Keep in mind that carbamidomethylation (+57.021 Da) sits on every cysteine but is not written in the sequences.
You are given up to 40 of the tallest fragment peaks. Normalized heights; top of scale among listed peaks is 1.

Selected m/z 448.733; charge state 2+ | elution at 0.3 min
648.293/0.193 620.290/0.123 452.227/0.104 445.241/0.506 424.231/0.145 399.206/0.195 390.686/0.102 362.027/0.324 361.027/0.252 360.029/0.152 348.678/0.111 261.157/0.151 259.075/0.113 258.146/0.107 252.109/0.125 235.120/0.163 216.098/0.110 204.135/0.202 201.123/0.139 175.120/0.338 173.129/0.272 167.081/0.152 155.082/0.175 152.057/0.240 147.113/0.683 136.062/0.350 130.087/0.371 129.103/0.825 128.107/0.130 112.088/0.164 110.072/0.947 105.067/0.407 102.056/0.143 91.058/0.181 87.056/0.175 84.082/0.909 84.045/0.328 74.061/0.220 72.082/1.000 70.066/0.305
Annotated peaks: 147.113 = y1 +K | 261.157 = y2 +N | 445.241 = y4 +PS | 348.678 = y6²⁺ +NH | 399.206 = y7²⁺ +T | 201.123 = b2 +VT | 452.227 = b4 +NH | 129.103 = y1-H2O | 130.087 = y1-NH3 | 390.686 = y7-NH3²⁺ | 173.129 = a2 | 424.231 = a4 | 216.098 = internal TN | 235.120 = internal HP | 252.109 = internal NH | 70.066 = immonium P | 72.082 = immonium V | 74.061 = immonium T | 84.082 = immonium K-NH3 | 87.056 = immonium N | 110.072 = immonium H
Top candidate: VTNHPSNK (0.99)
Mods: none; Chemical formula: C37H61N13O13; Calculated mass: 895.4512 Da; Bond coverage: 5 of 7; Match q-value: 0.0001; Protein's organism: Homo sapiens; Precursor neutral mass: 895.451 Da

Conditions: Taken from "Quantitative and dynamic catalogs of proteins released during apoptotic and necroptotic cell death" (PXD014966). The sample derives from Homo sapiens. Conditions of this sample: treatment: vehicle (DMSO); time: 7 h; method: label-free. Protease: trypsin. Acquired with HCD fragmentation.